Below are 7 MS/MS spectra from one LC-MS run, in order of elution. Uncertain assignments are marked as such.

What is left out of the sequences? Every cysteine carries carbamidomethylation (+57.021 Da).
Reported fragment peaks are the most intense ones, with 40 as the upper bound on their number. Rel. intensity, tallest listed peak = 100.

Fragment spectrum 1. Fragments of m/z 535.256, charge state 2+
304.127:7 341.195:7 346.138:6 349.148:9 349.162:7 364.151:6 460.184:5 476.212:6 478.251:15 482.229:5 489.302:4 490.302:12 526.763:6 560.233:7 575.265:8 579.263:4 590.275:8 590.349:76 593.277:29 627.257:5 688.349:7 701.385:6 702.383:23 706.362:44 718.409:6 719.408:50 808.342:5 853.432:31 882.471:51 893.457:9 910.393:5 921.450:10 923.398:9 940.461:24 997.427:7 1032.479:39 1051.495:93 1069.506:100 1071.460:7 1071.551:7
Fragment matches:
341.195  y3
346.138  b3-H2O
364.151  b3
478.251  y4
575.265  y5-H2O
593.277  y5
688.349  y6-H2O
706.362  y6
853.432  y7
923.398  b8
940.461  y8
1069.506  precursor
Peptide call: ESFLDHGHK [0.99]
Chemical formula: C47H68N14O15 | Intensity explained: 37% | Bonds covered: 7 of 8 | Source protein: Translation initiation factor IF-3 (infC, B2UMJ5) | Precursor neutral mass: 1068.497 Da | Stretches of unproven order: G7-H8

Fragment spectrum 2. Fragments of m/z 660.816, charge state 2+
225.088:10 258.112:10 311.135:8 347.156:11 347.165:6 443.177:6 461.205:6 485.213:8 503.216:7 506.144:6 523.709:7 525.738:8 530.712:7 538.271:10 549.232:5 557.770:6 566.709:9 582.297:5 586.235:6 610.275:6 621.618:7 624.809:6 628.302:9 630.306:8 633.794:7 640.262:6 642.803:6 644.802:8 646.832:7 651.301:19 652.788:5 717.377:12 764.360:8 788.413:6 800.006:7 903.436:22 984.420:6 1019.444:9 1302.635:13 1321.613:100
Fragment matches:
347.156  b4
538.271  y11²⁺
717.377  y7
788.413  y8
903.436  y9
Peptide call: SASTADASIADPSK [0.90]
Chemical formula: C53H89N15O24 | Intensity explained: 15% | Bonds covered: 5 of 13 | Source protein: Large ribosomal subunit protein uL18 (rplR, B2UQM6) | Precursor neutral mass: 1319.617 Da | Stretches of unproven order: S1-S3, S8-K14

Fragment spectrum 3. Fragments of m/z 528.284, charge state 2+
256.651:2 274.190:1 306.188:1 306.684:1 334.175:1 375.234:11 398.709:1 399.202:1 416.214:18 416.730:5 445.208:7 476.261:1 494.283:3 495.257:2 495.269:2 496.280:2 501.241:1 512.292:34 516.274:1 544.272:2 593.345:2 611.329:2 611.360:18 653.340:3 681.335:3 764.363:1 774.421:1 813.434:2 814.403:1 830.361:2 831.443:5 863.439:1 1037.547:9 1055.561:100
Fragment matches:
256.651  y4²⁺
274.190  y2
306.188  y5²⁺
334.175  LGY internal
375.234  y3
445.208  b4
494.283  y4-H2O
495.269  y4-NH3
501.241  YVHT internal
512.292  y4
544.272  b5
593.345  y5-H2O
611.360  y5
653.340  a6
681.335  b6
764.363  b7-H2O
774.421  y6
813.434  y7-H2O
831.443  y7
863.439  b8-H2O
1055.561  precursor
Peptide call: (pyro)-ELGYVHTVR [0.75]
Precursor neutral mass: 1054.553 Da

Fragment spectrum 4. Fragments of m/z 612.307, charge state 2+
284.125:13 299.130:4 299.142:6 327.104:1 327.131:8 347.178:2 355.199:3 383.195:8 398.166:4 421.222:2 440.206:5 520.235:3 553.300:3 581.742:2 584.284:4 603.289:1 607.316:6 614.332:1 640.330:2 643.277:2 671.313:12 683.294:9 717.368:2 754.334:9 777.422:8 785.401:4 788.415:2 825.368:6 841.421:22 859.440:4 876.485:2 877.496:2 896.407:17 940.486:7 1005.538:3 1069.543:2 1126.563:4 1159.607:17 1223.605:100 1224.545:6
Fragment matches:
284.125  b3
355.199  a4
383.195  b4
421.222  y3
440.206  b5
553.300  b6
584.284  y4
607.316  y5-CH4SO
640.330  b7
671.313  y5
777.422  y7-CH4SO
841.421  y7
940.486  y8
1005.538  y9-CH4SO
1069.543  y9
1126.563  y10
1223.605  precursor
Peptide call: PGEVGISYVM(ox)R [0.99]
Chemical formula: C53H86N14O17S | Intensity explained: 64% | Bonds covered: 8 of 10 | Source protein: Prepilin-type N-terminal cleavage/methylation domain-containing protein (Amuc_0394, B2UNC1) | Precursor neutral mass: 1222.599 Da | Stretches of unproven order: V9-R11

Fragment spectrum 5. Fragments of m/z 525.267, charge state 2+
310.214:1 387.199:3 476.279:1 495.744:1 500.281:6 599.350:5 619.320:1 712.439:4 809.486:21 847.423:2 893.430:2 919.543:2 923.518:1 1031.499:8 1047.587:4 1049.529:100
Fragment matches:
893.430  y7
1049.529  precursor
Peptide call: RPLNSCFR [0.60]
Precursor neutral mass: 1048.519 Da

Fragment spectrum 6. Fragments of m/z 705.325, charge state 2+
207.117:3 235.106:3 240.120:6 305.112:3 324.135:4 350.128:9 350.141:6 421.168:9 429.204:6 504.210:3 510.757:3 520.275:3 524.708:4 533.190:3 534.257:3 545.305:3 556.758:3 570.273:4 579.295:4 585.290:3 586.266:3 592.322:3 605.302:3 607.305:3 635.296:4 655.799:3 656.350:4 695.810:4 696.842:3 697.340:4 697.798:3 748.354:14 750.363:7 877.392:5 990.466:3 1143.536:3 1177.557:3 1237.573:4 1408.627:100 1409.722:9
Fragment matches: nothing assigned
Peptide call: unknown
Precursor neutral mass: 1408.635 Da

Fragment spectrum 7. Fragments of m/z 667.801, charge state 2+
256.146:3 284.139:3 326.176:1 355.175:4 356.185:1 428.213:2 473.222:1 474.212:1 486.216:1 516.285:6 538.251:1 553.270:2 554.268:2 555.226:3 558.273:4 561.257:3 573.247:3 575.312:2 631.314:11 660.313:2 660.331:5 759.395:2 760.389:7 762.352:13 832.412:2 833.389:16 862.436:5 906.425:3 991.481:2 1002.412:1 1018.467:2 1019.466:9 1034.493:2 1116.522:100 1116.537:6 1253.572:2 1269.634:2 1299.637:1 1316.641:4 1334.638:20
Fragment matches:
284.139  PW internal
355.175  PWA internal
486.216  MPWA internal
516.285  y4
573.247  b5
631.314  y5
762.352  y6
833.389  y7
1019.466  y8
1116.522  y9
Peptide call: SMPWAMN(deam)NINR [0.95]
Chemical formula: C56H87N17O17S2 | Intensity explained: 64% | Bonds covered: 6 of 10 | Source protein: NADH dehydrogenase (Quinone) (Amuc_1612, B2ULY8) | Precursor neutral mass: 1333.587 Da | Stretches of unproven order: S1-M2, N8-R11

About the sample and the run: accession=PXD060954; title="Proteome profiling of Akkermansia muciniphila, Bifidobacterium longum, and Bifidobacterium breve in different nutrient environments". The sample was obtained from Akkermansia muciniphila ATCC BAA-835. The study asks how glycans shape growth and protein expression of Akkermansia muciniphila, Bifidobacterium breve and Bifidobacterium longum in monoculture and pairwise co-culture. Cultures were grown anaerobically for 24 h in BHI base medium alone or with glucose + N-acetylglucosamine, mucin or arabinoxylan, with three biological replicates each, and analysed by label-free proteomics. Sample conditions: strain: ATCC BAA-835; treatment: monoculture; medium: BHI base medium; material: cell pellet; time: 24 h. Proteolysis: trypsin. Mass spectrometer: timsTOF Pro.